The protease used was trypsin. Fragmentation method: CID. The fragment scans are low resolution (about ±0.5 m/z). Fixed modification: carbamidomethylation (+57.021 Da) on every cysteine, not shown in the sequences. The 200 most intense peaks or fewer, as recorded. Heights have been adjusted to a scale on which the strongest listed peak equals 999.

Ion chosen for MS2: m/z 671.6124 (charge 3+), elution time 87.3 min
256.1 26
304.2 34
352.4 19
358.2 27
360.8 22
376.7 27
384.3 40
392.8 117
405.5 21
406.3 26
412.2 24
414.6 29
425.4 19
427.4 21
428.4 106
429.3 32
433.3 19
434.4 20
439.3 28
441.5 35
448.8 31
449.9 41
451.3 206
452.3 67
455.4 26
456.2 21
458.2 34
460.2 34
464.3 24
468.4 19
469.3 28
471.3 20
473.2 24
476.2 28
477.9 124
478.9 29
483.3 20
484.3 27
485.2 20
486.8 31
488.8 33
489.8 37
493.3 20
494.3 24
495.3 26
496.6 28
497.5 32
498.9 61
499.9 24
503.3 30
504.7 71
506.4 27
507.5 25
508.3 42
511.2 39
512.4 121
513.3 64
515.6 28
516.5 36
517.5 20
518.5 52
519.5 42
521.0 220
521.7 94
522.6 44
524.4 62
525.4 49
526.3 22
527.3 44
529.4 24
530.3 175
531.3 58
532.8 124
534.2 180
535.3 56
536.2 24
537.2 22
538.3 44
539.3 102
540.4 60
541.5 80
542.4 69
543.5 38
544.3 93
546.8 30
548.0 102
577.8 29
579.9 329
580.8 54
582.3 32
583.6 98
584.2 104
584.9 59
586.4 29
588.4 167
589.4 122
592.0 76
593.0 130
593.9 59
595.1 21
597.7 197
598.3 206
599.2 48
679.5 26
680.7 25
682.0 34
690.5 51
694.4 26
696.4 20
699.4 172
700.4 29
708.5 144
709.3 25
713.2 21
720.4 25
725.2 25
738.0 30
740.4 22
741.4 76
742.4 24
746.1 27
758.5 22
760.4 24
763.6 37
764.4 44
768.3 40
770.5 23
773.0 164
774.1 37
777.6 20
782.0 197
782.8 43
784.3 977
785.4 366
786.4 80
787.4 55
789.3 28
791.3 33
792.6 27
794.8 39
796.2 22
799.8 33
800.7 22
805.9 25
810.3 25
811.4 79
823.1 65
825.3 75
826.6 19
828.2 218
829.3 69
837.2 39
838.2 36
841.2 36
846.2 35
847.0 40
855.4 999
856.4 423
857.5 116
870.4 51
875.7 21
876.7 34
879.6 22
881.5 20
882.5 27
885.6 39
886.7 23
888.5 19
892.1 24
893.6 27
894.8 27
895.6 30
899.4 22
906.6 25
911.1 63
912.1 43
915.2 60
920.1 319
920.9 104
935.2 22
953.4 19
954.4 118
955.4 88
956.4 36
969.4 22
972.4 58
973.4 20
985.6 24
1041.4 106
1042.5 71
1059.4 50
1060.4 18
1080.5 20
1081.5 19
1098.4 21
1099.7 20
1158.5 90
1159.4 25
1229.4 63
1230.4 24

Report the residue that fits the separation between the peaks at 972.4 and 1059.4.
The peaks are 87.0 apart, matching serine (S) with residue mass 87.0.

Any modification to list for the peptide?
Yes; oxidation on M15.

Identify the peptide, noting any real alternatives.
SHDGNMGESGSVAWM(ox)FER [firm]

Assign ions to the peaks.
304.2 is y2, 451.3 is y3, 598.3 is y4, 784.3 is y5, 392.8 is y5(2+), 855.4 is y6, 428.4 is y6(2+), 954.4 is y7, 511.2 is b5, 828.2 is b8, 972.4 is b10, 1059.4 is b11, 530.3 is b11(2+), 1158.5 is b12, 579.9 is b12(2+), 708.5 is b14(2+), 782.0 is b15(2+), 920.1 is b17(2+), 773.0 is b15-H2O(2+), 477.9 is y7(2+) or b10-H2O(2+), 699.4 is b14-H2O(2+) or b7, 1041.4 is y8 or b11-H2O, 452.3 is y3 M+1, 599.2 is y4 M+1, 785.4 is y5 M+1, 829.3 is b8 M+1, 856.4 is y6 M+1, 955.4 is y7 M+1, 973.4 is b10 M+1, 1060.4 is b11 M+1, 1159.4 is b12 M+1

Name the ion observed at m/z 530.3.
Peak m/z 530.3 -> b11(2+): the first 11 residues (SHDGNMGESGS), charge 2+.

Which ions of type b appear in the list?
b5, b8, b10, b11, b12, b14, b15 and b17.